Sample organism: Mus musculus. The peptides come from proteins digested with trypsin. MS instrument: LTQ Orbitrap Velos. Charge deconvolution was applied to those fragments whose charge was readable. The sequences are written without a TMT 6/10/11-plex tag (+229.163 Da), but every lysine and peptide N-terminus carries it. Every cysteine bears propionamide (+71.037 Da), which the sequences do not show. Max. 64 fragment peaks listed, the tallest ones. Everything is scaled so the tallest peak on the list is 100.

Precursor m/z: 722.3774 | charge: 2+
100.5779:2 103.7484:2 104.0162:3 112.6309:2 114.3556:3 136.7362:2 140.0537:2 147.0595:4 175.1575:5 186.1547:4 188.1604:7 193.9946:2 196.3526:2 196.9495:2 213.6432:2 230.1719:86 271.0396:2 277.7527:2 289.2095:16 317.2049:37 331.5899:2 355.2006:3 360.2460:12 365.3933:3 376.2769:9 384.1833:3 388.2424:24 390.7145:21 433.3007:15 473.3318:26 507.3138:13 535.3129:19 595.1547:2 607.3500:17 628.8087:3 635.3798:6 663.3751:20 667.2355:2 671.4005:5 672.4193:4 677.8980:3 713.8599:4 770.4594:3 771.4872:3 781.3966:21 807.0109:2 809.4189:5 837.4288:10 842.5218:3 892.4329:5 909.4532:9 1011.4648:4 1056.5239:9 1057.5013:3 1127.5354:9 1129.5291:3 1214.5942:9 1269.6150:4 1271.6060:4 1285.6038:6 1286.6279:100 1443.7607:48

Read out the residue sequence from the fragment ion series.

Since the precursor at m/z 722.3774 has charge 2+, its neutral mass is 1442.740 Da.

From a start of water plus a proton (19.018), the y ions read from the C-terminal end:
y1 376.2769: +357.2591 = K(+229.16)
y2 433.3007: +57.0238 = G
y3 607.3500: +174.0493 = C(+71.04)
y4 781.3966: +174.0466 = C(+71.04)
y5 909.4532: +128.0566 = Q
y6 1056.5239: +147.0707 = F
The last y ion falls 387.22 short of MH+, which corresponds to a mass that would fit A + S, or G + T, after taking off the terminal +229.16

b series, reading in from the N-terminus, initial value a proton (1.007):
b1 317.2049: +316.1976 = S with the terminal +229.16
b2 388.2424: +71.0375 = A
b3 535.3129: +147.0705 = F
b4 663.3751: +128.0622 = Q
b5 837.4288: +174.0537 = C(+71.04)
b6 1011.4648: +174.0360 = C(+71.04)
End of the b ladder to MH+ - H2O: 414.27 = a mass that would fit G + K(+229.16)

Record: peptide SAFQCCGK, matched; mass 1442.742 Da, calculated.

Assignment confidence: firm
Peaks accounted for:
230.1719  intact tag
1443.7607  precursor+
317.2049  b1+
388.2424  b2+
781.3966  y4+
663.3751  b4+
535.3129  b3+
607.3500  y3+
289.2095  a1+
433.3007  y2+
507.3138  a3+
360.2460  a2+
837.4288  b5+
909.4532  y5+
376.2769  y1+
1056.5239  y6+
635.3798  a4+
809.4189  a5+
892.4329  y5-NH3+
1011.4648  b6+
713.8599  precursor-NH3++